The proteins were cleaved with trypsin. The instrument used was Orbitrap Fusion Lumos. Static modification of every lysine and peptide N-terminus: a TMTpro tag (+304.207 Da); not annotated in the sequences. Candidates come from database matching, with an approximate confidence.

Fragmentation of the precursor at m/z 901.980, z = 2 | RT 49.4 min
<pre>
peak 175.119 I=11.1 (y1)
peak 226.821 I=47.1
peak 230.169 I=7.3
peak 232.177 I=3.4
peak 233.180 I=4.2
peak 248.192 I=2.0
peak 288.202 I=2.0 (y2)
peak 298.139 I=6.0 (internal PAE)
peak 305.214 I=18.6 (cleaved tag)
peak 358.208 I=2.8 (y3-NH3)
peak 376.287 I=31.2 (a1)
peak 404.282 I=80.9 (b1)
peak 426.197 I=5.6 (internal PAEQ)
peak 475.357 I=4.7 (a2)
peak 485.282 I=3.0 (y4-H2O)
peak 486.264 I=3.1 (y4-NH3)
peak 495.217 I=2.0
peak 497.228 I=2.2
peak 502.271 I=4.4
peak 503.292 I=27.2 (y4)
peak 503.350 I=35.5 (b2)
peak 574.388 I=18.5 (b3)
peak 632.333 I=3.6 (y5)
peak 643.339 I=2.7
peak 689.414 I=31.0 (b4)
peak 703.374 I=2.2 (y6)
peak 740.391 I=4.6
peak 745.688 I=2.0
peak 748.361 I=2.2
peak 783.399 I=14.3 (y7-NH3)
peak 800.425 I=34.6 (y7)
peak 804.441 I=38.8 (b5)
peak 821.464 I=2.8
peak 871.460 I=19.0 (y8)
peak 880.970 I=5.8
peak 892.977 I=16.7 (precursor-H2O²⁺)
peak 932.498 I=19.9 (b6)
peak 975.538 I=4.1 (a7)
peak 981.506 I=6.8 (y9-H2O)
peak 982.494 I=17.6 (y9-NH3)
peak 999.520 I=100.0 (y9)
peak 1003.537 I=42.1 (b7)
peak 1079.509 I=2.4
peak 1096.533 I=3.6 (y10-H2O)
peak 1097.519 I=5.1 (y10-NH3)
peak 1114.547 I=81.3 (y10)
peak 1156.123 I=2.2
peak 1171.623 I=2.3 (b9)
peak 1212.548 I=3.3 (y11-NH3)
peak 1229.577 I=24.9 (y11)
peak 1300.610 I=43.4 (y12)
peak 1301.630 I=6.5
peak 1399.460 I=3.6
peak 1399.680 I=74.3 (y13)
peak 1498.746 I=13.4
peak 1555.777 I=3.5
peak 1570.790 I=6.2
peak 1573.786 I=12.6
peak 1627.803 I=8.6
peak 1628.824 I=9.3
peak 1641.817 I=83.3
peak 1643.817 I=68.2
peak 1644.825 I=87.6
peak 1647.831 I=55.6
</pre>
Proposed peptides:
1. VVADDQAPAEQSLR (confidence 0.99)
Molecular formula: C70[13C]7H128N20[15N]2O27
Theoretical neutral mass: 1801.9495 Da
Share of listed intensity explained: 65%
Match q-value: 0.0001
Measured neutral mass: 1801.945 Da